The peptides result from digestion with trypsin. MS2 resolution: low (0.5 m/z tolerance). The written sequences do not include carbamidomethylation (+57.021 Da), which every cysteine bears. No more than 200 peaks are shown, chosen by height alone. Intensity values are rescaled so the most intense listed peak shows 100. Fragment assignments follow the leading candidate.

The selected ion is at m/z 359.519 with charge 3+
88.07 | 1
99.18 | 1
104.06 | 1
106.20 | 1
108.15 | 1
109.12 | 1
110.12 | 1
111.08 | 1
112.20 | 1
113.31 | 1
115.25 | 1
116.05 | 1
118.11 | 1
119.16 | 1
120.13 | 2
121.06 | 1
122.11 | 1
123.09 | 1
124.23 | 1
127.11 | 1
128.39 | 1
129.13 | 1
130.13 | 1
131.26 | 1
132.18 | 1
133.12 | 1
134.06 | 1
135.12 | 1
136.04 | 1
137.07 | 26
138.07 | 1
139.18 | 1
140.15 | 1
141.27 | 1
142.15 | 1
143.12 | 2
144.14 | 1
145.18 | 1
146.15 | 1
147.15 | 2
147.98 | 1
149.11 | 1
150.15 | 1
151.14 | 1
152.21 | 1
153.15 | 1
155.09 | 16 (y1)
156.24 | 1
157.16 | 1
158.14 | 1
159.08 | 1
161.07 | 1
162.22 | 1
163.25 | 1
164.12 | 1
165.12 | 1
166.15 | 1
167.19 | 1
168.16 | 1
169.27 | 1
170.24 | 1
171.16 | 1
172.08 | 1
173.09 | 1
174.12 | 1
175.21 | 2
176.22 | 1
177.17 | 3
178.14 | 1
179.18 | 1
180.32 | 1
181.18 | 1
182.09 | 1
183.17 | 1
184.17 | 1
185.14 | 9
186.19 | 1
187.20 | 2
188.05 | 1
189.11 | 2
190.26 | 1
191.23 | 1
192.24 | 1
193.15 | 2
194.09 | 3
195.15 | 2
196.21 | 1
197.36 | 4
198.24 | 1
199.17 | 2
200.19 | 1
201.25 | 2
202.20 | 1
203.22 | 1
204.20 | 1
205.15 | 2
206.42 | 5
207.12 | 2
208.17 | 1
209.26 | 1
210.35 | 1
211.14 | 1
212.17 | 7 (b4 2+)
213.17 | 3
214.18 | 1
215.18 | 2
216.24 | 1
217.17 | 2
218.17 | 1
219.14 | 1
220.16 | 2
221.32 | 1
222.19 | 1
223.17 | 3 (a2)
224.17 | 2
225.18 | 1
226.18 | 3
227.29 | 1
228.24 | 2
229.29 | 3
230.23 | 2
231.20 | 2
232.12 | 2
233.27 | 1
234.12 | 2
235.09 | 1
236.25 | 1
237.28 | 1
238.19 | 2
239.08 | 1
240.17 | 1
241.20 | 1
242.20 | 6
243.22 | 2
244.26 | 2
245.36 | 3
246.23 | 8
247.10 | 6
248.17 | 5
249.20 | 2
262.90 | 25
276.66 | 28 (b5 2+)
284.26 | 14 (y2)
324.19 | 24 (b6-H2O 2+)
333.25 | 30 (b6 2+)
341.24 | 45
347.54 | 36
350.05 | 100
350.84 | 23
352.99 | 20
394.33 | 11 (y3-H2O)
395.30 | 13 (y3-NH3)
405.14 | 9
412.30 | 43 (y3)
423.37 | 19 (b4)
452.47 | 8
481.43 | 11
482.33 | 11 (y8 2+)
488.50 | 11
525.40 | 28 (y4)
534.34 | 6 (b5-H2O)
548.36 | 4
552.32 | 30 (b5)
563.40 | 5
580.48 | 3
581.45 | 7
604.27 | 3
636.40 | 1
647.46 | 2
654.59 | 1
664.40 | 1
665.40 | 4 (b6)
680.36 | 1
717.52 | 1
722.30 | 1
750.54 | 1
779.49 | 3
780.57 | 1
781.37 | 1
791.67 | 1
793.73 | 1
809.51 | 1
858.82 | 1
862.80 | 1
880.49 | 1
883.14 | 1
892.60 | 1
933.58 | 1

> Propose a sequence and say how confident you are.
  IHDGELQEK(+8.01) 99%

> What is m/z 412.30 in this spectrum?
m/z 412.30 represents y3, namely the last 3 residues (QEK), charge 1+.